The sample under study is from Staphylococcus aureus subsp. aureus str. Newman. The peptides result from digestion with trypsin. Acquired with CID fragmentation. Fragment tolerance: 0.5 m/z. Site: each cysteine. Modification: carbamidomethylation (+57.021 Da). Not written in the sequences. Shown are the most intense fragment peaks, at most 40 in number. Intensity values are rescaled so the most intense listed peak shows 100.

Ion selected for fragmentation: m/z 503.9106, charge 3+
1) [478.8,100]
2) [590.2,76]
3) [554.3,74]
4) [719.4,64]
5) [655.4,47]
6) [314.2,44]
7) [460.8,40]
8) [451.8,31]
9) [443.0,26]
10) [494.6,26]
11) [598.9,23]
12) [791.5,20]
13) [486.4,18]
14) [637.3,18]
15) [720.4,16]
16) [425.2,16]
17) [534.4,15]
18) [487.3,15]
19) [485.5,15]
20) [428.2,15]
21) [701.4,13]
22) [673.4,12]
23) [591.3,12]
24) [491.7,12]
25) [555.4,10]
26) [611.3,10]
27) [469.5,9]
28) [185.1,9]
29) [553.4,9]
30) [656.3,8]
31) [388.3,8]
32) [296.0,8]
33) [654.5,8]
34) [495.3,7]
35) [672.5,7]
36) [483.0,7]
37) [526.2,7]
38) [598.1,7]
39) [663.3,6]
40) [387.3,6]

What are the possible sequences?
R[Label:13C(6)15N(4)]EEETK[Label:13C(6)15N(2)]EFEER[Label:13C(6)15N(4)]
Conf.: near certain

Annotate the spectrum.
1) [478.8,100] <y7²⁺>
2) [590.2,76] <y4>
3) [554.3,74] <b4>
4) [719.4,64] <y5>
5) [655.4,47] <b5>
6) [314.2,44] <y2>
7) [460.8,40] <b7²⁺>
8) [451.8,31] <b7-H2O²⁺>
9) [443.0,26] <unknown>
10) [494.6,26] <unknown>
11) [598.9,23] <b9²⁺ or y9-H2O²⁺>
12) [791.5,20] <b6>
13) [486.4,18] <unknown>
14) [637.3,18] <b5-H2O>
15) [720.4,16] <y5 13C>
16) [425.2,16] <b3>
17) [534.4,15] <b8²⁺ or y8-H2O²⁺>
18) [487.3,15] <unknown>
19) [485.5,15] <unknown>
20) [428.2,15] <y6²⁺>
21) [701.4,13] <unknown>
22) [673.4,12] <unknown>
23) [591.3,12] <y4 13C>
24) [491.7,12] <unknown>
25) [555.4,10] <b4 13C>
26) [611.3,10] <unknown>
27) [469.5,9] <unknown>
28) [185.1,9] <y1>
29) [553.4,9] <unknown>
30) [656.3,8] <b5 13C>
31) [388.3,8] <unknown>
32) [296.0,8] <y4²⁺>
33) [654.5,8] <b10-H2O²⁺>
34) [495.3,7] <unknown>
35) [672.5,7] <y10²⁺>
36) [483.0,7] <unknown>
37) [526.2,7] <unknown>
38) [598.1,7] <unknown>
39) [663.3,6] <unknown>
40) [387.3,6] <b6-H2O²⁺>

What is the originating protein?
Small ribosomal subunit protein uS5 (rpsE, A6QJ75), residues 4 to 14.

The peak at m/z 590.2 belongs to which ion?
The peak at m/z 590.2 is assigned to y4, which represents the last 4 residues (FEER), charge 1+.